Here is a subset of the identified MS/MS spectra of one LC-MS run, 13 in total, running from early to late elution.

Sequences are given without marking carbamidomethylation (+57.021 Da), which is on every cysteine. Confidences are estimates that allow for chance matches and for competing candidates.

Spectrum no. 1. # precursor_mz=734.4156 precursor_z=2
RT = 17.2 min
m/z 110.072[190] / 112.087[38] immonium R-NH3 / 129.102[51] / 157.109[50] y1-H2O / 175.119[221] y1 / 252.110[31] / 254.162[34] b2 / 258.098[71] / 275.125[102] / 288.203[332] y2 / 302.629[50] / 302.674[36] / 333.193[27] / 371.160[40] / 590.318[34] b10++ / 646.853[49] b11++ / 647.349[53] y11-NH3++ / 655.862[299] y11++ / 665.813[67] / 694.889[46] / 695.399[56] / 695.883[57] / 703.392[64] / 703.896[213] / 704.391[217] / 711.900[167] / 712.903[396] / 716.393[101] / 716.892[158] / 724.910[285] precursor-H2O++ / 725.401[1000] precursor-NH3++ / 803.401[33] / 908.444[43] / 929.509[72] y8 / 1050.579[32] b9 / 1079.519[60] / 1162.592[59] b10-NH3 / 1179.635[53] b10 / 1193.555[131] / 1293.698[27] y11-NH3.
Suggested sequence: RPQRPTSLNEIR selected as M+1
Probability: 0.99
Mods: none; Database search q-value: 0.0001; Neutral mass: 1466.817 Da (M+1 peak); Residues the ladder does not order: Q3-R4, P5-N9

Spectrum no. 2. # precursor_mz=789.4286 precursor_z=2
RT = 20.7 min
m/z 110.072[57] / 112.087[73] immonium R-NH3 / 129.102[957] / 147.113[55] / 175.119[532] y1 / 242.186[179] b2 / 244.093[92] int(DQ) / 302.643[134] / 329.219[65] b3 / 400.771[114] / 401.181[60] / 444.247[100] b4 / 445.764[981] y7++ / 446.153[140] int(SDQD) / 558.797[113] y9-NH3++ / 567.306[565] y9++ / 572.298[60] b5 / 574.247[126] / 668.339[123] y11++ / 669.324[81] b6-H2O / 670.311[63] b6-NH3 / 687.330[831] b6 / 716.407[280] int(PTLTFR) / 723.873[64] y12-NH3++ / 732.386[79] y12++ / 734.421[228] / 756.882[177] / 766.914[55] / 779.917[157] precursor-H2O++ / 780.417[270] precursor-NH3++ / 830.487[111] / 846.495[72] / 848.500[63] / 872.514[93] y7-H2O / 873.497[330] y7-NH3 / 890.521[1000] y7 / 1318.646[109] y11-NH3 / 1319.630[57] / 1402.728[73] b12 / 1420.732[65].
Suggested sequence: IKSDQDPTLTFRR selected as M+1
Probability: 0.99
Mods: none; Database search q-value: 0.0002; Neutral mass: 1576.843 Da (M+1 peak); Residues the ladder does not order: P7-R12

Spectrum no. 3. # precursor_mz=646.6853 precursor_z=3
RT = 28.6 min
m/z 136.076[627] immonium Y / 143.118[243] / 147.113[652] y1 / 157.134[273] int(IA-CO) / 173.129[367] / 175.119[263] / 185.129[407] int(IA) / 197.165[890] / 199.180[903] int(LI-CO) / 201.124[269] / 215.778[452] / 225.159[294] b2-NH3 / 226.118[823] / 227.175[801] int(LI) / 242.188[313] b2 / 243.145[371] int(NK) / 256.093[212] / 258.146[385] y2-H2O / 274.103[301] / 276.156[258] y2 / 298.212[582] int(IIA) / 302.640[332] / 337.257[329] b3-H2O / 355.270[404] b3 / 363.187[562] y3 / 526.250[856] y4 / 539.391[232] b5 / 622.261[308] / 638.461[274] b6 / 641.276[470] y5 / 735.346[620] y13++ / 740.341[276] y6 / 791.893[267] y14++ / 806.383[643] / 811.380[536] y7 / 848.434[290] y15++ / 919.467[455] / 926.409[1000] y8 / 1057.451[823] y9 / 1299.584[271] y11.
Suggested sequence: KLIIAVNKMDAVDYSEK selected as M+1
Probability: 0.99
Mods: none; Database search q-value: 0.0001; Neutral mass: 1937.034 Da (M+1 peak); Residues the ladder does not order: K1-L2, N7-K8

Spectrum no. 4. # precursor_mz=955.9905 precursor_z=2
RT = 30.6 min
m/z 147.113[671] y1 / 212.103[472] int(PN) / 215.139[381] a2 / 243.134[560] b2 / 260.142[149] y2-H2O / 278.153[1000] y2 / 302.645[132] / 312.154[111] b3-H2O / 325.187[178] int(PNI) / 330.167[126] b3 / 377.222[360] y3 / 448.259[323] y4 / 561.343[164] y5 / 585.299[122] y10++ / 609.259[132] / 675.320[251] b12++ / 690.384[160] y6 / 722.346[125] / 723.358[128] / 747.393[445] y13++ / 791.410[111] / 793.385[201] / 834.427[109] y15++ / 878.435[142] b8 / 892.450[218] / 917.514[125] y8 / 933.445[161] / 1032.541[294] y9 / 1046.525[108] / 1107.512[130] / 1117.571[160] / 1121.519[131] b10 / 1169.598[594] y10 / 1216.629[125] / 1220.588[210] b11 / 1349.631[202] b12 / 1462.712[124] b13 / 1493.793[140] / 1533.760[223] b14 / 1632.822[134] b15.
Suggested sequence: LESSPNIHDQVELAVMK selected as M+1
Probability: 0.99
Mods: none; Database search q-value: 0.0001; Neutral mass: 1909.966 Da (M+1 peak); Residues the ladder does not order: L1-E2, P5-I7

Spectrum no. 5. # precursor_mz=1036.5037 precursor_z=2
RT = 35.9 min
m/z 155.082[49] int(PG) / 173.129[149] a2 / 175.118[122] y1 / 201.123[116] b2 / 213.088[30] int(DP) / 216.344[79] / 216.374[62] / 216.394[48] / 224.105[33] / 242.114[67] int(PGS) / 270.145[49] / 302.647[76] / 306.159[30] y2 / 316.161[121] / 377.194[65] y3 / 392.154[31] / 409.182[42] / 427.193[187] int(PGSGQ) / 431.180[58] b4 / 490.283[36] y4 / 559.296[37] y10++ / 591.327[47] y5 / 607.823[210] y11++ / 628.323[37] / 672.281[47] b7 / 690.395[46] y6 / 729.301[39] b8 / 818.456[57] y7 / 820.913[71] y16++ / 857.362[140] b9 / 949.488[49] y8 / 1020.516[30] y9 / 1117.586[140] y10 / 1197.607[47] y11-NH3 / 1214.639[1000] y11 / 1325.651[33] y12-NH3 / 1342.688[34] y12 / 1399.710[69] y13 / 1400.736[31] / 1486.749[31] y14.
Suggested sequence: SLDDPGSGQPPAMQVTLAMR selected as M+1
Probability: 0.99
Mods: none; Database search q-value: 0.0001; Neutral mass: 2070.993 Da (M+1 peak); Residues the ladder does not order: S1-L2, P5-G6

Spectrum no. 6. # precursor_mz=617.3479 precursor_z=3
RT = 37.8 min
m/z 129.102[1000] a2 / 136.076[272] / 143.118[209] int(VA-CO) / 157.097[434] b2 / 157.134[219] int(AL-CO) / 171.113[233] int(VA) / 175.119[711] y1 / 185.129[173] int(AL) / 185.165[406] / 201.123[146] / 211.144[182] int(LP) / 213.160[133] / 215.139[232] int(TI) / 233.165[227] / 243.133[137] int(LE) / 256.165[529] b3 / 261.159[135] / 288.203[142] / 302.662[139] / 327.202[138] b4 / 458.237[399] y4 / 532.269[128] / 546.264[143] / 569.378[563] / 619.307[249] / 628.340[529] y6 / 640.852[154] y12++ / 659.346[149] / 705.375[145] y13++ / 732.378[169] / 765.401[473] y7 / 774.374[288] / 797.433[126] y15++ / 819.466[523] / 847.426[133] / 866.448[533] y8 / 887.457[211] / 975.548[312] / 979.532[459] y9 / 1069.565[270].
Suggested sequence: GVVALESTILTHGLPADR selected as M+1
Probability: 0.99
Mods: none; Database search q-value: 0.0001; Neutral mass: 1849.022 Da (M+1 peak); Residues the ladder does not order: G1-V2, S7-I9, G13-L14, P15-D17

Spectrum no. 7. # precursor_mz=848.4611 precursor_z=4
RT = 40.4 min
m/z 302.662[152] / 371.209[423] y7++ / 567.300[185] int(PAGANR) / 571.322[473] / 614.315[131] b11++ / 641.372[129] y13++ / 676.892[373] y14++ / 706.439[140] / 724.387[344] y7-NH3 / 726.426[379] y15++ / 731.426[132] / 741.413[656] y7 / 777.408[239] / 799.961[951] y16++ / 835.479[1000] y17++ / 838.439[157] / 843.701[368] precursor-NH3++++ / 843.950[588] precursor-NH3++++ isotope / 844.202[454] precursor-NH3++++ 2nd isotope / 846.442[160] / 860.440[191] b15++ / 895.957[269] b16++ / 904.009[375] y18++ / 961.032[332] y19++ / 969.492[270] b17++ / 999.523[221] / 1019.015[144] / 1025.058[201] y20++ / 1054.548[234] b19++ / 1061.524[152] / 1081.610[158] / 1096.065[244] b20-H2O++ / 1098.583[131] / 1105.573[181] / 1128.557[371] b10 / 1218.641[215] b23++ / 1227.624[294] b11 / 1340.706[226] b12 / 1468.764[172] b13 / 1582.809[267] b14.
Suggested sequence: TESVERPSLEVLQNHAFVATVAGLVPAGANRR selected as M+2
Probability: 0.90
Mods: none; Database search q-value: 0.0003; Neutral mass: 3389.815 Da (M+2 peak); Residues the ladder does not order: T1-E10, T20-G23, L24-V25, P26-R32

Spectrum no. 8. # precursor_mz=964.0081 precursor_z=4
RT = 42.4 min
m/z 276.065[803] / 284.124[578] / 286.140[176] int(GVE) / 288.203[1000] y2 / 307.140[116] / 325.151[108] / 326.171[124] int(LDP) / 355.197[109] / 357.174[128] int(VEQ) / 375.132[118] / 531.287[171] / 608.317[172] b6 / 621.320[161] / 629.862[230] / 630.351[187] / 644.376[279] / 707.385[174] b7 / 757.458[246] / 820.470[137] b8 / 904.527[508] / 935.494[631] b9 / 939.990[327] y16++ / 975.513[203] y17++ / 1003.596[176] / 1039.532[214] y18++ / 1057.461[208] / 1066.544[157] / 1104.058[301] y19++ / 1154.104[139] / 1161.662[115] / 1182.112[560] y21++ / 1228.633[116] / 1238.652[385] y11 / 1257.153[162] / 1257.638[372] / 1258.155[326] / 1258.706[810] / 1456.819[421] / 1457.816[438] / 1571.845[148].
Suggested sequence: LNSHGVVLDPGSTVLGVEQAGWLFHSAVHSTRPDIR selected as M+1
Probability: 0.90
Mods: none; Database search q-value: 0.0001; Neutral mass: 3852.003 Da (M+1 peak); Residues the ladder does not order: L1-V6, P10-L15, G16-V17, G21-H25, S26-D34, I35-R36

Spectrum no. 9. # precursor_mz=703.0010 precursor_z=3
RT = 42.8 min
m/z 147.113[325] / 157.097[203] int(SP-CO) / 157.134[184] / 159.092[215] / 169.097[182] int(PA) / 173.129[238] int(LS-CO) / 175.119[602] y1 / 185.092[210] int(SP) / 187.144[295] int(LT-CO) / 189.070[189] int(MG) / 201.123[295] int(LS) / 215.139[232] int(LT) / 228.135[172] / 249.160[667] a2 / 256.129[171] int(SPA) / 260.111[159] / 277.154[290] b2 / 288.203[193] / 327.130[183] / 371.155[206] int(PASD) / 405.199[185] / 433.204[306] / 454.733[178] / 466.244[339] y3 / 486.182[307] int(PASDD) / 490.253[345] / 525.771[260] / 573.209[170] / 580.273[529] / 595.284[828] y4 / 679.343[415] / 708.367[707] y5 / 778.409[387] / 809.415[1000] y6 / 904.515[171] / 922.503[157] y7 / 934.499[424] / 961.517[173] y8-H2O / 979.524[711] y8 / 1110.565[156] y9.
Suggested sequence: YLSPASDDFMGLTLEQYR selected as M+1
Probability: 0.99
Mods: none; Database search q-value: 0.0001; Neutral mass: 2105.981 Da (M+1 peak); Residues the ladder does not order: Y1-L2, S3-F9, Q16-Y17

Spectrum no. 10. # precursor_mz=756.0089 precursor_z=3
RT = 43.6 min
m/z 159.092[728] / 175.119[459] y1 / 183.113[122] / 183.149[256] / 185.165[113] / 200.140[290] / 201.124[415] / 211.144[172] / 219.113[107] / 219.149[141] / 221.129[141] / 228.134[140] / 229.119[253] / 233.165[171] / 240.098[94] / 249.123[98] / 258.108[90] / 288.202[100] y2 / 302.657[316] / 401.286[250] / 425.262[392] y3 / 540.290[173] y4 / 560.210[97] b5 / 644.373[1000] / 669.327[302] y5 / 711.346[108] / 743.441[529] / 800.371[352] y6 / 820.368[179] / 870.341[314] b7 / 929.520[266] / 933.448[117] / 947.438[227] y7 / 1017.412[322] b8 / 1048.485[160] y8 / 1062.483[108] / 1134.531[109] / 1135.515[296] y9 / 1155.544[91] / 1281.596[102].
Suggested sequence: GYDHSYFFISTFMEDHLR selected as M+1
Probability: 0.99
Mods: none; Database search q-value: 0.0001; Neutral mass: 2265.005 Da (M+1 peak); Residues the ladder does not order: G1-S5, Y6-F7

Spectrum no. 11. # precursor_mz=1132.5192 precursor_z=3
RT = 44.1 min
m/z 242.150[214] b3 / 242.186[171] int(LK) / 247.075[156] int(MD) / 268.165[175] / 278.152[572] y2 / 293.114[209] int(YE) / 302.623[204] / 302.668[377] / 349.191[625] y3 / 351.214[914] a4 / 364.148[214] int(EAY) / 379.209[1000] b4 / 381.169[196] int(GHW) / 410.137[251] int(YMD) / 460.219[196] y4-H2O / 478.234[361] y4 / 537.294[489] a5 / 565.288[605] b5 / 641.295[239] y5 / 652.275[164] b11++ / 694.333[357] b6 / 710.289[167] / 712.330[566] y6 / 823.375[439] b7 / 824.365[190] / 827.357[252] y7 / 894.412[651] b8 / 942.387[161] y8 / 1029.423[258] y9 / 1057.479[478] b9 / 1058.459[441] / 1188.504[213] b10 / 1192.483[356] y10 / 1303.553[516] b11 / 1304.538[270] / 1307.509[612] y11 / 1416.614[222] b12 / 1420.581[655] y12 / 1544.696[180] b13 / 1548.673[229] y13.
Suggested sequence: ALGHWEEAYMDLQTSLKLDYSDDAYEAMK selected as M+2
Probability: 0.99
Mods: none; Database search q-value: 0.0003; Neutral mass: 3394.536 Da (M+2 peak); Residues the ladder does not order: A1-G3, T14-L16, M28-K29

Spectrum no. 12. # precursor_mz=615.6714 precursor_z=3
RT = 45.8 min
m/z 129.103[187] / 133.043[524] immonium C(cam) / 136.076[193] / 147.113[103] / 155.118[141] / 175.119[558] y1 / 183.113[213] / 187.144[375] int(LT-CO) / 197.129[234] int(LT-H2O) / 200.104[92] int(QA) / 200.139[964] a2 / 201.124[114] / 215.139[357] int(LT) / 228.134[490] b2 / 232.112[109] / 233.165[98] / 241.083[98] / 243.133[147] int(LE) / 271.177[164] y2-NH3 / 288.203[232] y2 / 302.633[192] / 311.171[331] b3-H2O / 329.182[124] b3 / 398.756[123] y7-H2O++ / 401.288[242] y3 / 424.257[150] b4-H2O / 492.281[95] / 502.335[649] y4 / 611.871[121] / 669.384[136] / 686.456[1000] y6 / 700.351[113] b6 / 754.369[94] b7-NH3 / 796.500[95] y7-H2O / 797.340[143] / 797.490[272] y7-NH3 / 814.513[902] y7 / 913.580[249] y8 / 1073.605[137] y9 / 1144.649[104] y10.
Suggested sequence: NLTLEEACVQALTILR selected as M+1
Probability: 0.99
Mods: only the fixed ones; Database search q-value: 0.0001; Neutral mass: 1843.992 Da (M+1 peak); Residues the ladder does not order: N1-L2, L4-E6, A11-L12

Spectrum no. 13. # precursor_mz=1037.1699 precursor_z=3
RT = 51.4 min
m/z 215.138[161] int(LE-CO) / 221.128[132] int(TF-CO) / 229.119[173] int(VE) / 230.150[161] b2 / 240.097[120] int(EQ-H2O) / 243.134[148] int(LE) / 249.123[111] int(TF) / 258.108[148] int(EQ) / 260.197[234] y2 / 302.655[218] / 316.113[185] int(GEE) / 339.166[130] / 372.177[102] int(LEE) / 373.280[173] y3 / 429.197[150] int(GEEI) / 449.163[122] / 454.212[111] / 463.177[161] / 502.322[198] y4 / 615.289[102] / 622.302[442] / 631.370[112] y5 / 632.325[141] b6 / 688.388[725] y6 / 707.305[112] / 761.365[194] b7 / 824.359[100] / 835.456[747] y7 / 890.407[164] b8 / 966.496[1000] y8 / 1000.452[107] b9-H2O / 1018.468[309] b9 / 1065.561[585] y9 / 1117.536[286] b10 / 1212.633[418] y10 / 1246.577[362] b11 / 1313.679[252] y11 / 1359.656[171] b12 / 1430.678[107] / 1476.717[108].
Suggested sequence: TKSDSLEEQVEIASDYTFVMFGEEILK selected as M+1
Probability: 0.99
Mods: none; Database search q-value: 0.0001; Neutral mass: 3108.488 Da (M+1 peak); Residues the ladder does not order: T1-K2, S3-L6, A13-Y16, L26-K27

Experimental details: The sample material stems from Echinococcus multilocularis. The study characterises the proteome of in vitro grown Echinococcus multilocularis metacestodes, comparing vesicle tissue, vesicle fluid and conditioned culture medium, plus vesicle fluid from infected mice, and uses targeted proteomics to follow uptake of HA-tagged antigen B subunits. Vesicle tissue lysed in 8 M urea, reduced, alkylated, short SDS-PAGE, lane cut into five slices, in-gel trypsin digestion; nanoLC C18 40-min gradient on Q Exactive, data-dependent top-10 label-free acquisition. Sample conditions: material: metacestode vesicle tissue; method: nanoLC C18, Q Exactive, data-dependent label-free. Protease used: trypsin. Fragmentation type: HCD.